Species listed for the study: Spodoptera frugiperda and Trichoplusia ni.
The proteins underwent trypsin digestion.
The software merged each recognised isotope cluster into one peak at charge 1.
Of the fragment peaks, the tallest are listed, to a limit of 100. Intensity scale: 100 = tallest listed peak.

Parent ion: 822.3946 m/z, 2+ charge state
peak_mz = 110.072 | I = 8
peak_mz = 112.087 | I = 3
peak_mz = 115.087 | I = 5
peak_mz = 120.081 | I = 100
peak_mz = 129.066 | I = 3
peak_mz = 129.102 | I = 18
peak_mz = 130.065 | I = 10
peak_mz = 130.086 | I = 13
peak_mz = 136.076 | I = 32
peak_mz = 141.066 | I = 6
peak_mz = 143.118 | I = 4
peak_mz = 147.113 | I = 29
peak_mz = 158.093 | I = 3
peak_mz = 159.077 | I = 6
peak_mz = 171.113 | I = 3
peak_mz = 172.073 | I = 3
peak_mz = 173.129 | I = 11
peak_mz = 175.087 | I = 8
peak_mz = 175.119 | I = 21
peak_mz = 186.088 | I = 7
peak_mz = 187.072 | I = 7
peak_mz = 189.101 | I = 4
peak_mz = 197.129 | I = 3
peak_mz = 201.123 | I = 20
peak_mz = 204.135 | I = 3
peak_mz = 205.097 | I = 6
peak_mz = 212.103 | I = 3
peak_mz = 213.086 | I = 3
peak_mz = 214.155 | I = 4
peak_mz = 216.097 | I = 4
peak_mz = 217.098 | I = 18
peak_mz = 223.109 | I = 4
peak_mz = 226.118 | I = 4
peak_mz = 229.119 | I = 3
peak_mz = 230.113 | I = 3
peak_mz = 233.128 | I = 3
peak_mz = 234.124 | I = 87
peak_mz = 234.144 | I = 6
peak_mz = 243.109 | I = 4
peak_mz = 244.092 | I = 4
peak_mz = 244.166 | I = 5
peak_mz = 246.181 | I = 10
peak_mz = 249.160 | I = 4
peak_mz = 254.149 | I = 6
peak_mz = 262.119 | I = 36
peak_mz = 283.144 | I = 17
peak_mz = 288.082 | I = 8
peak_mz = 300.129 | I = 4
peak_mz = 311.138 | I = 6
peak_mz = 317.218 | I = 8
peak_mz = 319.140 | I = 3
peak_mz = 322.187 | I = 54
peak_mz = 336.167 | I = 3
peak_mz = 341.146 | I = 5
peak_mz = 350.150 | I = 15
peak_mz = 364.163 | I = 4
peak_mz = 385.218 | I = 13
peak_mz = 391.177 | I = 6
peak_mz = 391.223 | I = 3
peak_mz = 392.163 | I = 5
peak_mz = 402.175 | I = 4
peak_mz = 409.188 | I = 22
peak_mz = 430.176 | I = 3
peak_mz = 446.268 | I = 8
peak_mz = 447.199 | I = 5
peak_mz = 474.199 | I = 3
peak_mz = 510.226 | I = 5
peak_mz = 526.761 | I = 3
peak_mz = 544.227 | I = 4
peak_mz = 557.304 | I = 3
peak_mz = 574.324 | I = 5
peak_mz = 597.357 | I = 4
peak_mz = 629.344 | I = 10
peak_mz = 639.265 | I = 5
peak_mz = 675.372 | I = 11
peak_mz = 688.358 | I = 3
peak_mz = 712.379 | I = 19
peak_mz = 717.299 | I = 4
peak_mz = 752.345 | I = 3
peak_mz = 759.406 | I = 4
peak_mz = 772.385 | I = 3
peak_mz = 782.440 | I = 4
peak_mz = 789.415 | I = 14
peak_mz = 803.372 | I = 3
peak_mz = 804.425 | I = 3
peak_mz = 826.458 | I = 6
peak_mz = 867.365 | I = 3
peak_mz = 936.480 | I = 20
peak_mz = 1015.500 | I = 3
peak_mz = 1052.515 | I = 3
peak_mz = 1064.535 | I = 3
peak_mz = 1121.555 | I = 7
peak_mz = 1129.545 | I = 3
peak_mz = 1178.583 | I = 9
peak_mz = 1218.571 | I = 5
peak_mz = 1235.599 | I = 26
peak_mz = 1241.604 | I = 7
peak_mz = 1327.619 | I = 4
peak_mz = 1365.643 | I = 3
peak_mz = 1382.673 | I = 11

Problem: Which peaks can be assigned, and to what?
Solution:
- y1, 147.113
- y2, 246.181
- y3, 317.218
- y4, 446.268
- y5, 574.324
- y6, 675.372
- y7, 789.415
- y8, 936.480
- y9, 1064.535
- y10, 1121.555
- y11, 1178.583
- y12, 1235.599
- y13, 1382.673
- b2, 262.119
- b3, 409.188
- y1-H2O, 129.102
- y1-NH3, 130.086
- y7-NH3, 772.385
- y12-NH3, 1218.571
- y13-NH3, 1365.643
- b3-H2O, 391.177
- b3-NH3, 392.163
- a2, 234.124
- int. AV-CO, 143.118
- int. GQ-CO, 158.093
- int. AV, 171.113
- int. GGG, 172.073
- int. GQ, 186.088
- int. FG, 205.097
- int. TQ-H2O, 212.103
- int. NT, 216.097
- int. TQ, 230.113
- int. GGQ, 243.109
- int. GGGQ, 300.129
- int. FGGG, 319.140
- int. GQFN, 447.199
- immonium F, 120.081

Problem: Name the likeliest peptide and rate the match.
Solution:
1. NFFGGGQFNTQEAVK (very strong, 99%)

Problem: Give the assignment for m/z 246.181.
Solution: The ion y2 accounts for m/z 246.181: the last 2 residues (VK), charge 1+.

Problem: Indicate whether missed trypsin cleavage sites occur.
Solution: No, none.

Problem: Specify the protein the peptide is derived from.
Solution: SFRICE_013677 (SFRICE_013677, A0A2H1VIQ0, Spodoptera frugiperda), residues 294 to 308 (shared; other genes: 1).